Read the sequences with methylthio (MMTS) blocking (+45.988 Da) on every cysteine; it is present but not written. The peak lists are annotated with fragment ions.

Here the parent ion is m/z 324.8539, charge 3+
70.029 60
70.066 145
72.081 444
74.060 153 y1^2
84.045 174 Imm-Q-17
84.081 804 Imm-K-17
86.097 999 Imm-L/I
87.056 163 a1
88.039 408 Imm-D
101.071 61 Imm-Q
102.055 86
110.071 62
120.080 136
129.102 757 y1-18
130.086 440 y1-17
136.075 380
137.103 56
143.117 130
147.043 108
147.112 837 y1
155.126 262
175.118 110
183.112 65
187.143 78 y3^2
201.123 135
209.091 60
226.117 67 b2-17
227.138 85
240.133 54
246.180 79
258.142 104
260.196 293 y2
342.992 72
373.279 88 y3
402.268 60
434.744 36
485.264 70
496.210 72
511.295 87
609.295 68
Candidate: NKQNDLIK - highly likely
Formula: C41H73N13O14
Share of listed intensity explained: 64%
Bond coverage: 3 of 7
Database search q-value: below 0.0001
Precursor neutral mass: 971.540 Da

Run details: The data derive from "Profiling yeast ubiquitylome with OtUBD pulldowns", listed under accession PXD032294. Biological source: Saccharomyces cerevisiae. The sample: material: whole cell lysate, affinity pulldown eluate; medium: YPD; time: mid-exponential phase. Proteins were proteolysed with trypsin. Data were collected on Q Exactive.